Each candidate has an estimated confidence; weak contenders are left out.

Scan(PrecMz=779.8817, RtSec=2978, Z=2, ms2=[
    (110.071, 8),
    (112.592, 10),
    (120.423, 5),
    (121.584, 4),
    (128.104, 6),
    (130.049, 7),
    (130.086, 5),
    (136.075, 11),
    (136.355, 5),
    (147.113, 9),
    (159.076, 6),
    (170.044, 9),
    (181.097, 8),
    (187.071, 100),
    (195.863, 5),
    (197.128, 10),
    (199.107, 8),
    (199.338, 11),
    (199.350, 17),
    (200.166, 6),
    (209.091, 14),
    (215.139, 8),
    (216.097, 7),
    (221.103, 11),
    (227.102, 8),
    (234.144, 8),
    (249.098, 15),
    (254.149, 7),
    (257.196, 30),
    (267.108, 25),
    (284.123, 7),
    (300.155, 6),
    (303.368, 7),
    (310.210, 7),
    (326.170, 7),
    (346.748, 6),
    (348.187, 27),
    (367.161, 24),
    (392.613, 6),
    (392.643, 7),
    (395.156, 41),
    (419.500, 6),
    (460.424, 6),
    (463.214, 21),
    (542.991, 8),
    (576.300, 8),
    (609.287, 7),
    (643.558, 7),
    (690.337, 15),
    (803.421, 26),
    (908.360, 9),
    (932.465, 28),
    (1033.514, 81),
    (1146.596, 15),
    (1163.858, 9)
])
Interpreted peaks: 147.113 [y1 +K] | 234.144 [y2 +S] | 348.187 [y3 +N] | 463.214 [y4 +D] | 576.300 [y5 +L] | 690.337 [y6 +N] | 803.421 [y7 +L] | 932.465 [y8 +E] | 1033.514 [y9 +T] | 1146.596 [y10 +I] | 227.102 [b2 +EP] | 284.123 [b3 +G] | 130.086 [y1-NH3] | 209.091 [b2-H2O] | 395.156 [b4-H2O] | 609.287 [b6-H2O] | 199.107 [a2] | 159.076 [GE-CO internal] | 187.071 [GE internal] | 197.128 [IT-H2O internal] | 215.139 [IT internal] | 300.155 [GEI internal]
Peptide call: EPGEITELNLDNSK
Assignment confidence: high
Mods: none
Formula: C65H107N17O27
Precursor mass error: -2.2 ppm
Intensity explained: 59%
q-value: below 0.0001

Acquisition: Taxonomy: Schistosoma mansoni. Sample conditions: material: esophageal fragment of adult worm; time: adult, 45 days after mouse infection. enzyme=trypsin. Measurements were performed with Q Exactive HF as the instrument.